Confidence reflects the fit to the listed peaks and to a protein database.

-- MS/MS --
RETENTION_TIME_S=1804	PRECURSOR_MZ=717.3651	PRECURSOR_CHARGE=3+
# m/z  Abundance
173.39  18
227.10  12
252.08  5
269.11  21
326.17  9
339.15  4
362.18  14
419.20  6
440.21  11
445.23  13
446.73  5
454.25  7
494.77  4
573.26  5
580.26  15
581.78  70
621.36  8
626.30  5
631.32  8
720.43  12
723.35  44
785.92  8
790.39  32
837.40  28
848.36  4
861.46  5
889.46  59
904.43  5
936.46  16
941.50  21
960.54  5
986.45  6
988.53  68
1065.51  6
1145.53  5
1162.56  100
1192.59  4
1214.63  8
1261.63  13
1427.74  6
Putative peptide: MHPDVPLVVPEVNPGDAAHR
Chance of being right: 0.99
Other candidates: none in contention
Modified residues: none
Chemical formula: C94H148N28O28S
Theoretical neutral mass: 2149.0739 Da
Intensity explained: 90%
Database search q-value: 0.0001
From protein: Aspartate-semialdehyde dehydrogenase (asd, A0A0D8FTG2)
Species: Ferrimicrobium acidiphilum
Observed mass: 2149.073 Da
Peak assignments: int PE at 227.10, b2 at 269.11, int VPE at 326.17, b6 2+ at 339.15, y7 2+ at 362.18, y8 2+ at 419.20, int PEVN at 440.21, b8 2+ at 445.23, y4 at 454.25, b9 2+ at 494.77, b5 at 580.26, y11 2+ at 581.78, int PDVPLV at 621.36, y6 at 626.30, y12 2+ at 631.32, y7 at 723.35, y15 2+ at 785.92, b7 at 790.39, y8 at 837.40, b8 at 889.46, y9 at 936.46, y18 2+ at 941.50, a9 at 960.54, b9 at 988.53, y10 at 1065.51, y11-NH3 at 1145.53, y11 at 1162.56, b11 at 1214.63, y12 at 1261.63, b13 at 1427.74

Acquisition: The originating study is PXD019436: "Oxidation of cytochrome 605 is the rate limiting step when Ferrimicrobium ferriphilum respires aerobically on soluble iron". The sample comes from Ferrimicrobium acidiphilum DSM 19497. Conditions of this sample: run type: fraction series; strain: DSM 19497; material: cells; fraction: basic reverse phase fraction 09. The protease used was trypsin. Instrument and fragmentation method: Orbitrap Fusion, HCD.